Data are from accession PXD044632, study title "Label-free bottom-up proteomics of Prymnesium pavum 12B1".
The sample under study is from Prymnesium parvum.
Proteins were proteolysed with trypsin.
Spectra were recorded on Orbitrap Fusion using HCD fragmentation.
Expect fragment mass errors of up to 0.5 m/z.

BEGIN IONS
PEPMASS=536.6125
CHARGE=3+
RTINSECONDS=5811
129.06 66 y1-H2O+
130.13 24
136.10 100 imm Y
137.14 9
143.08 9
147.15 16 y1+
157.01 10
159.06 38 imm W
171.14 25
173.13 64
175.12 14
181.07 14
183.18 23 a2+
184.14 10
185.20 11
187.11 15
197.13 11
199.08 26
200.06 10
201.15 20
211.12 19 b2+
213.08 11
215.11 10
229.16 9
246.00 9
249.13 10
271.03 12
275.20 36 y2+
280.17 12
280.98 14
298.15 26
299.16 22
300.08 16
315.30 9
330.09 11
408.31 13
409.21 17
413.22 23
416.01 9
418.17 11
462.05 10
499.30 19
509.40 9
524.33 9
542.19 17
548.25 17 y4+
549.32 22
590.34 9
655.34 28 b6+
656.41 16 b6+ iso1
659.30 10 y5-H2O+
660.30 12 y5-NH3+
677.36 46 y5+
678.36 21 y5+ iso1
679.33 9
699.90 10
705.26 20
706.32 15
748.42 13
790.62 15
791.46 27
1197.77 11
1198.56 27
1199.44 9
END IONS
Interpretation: LPTVDEYLESWKK
Confidence: 0.99
Mods: none
Elemental formula: C75H114N16O23
Calculated mass: 1606.8243 Da
Bond coverage: 6 of 12
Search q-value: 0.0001
Protein: Aconitate hydratase B (AB1Y20_016560, A0AB34IB11)
Species: Prymnesium parvum
Order not fixed by the main ion series: L1-P2, T3-E6, Y7-L8, S10-W11